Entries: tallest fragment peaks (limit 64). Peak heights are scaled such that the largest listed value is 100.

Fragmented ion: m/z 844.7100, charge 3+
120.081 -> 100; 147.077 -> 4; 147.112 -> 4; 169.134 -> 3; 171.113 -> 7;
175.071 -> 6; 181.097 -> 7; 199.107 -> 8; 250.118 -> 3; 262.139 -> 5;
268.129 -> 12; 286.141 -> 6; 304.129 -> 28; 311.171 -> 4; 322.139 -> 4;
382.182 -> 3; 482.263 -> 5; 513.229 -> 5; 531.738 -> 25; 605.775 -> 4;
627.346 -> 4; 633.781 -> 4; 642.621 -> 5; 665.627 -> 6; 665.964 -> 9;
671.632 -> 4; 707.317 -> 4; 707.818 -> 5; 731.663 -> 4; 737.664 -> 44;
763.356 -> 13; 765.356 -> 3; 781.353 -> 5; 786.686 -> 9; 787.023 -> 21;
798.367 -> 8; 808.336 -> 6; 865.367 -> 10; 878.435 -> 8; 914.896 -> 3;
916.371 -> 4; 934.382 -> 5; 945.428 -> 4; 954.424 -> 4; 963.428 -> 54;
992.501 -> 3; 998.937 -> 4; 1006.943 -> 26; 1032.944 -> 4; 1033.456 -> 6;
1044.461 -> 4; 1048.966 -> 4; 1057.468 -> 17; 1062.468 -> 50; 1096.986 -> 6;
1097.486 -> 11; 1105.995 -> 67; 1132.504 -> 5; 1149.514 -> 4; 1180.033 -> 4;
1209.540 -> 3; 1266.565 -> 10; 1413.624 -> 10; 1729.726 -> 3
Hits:
1. SSFPTSPVNSDFGFPSDSEREDK, 0.99
Elemental formula: C109H158N28O42
Calculated monoisotopic mass: 2531.1088 Da
Error: -0.3 ppm
Cleavages seen: 14 of 22
Source protein: Circadian-associated transcriptional repressor (CIART, Q8N365)
Location: 17-39
Organism: Homo sapiens
Residues whose order the peaks leave open: N9-D11, P15-D17, S18-E21
Labelled peaks: 120.081 is imm. F; 147.077 is a2; 147.112 is y1; 171.113 is int PT-CO; 175.071 is b2; 181.097 is int PT-H2O; 199.107 is int PT; 262.139 is y2; 268.129 is int PTS-H2O; 286.141 is int PTS; 304.129 is b3-H2O; 311.171 is int PVN; 322.139 is b3; 382.182 is y6++; 482.263 is int PTSPV; 513.229 is int PVNSD; 531.738 is y9++; 633.781 is y11++; 707.317 is y12++; 707.818 is y12++ iso1; 737.664 is y20+++; 763.356 is y6; 786.686 is y21+++; 787.023 is y21+++ iso1; 865.367 is y15++; 914.896 is y16++; 954.424 is y17-H2O++; 963.428 is y17++; 1006.943 is y18++; 1044.461 is y9-H2O; 1057.468 is y19++; 1062.468 is y9; 1096.986 is y20-H2O++; 1097.486 is y20-NH3++; 1105.995 is y20++; 1209.540 is y10; 1266.565 is b12; 1413.624 is y12; 1729.726 is y15

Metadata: The sample derives from Homo sapiens. Fragmentation technique: HCD.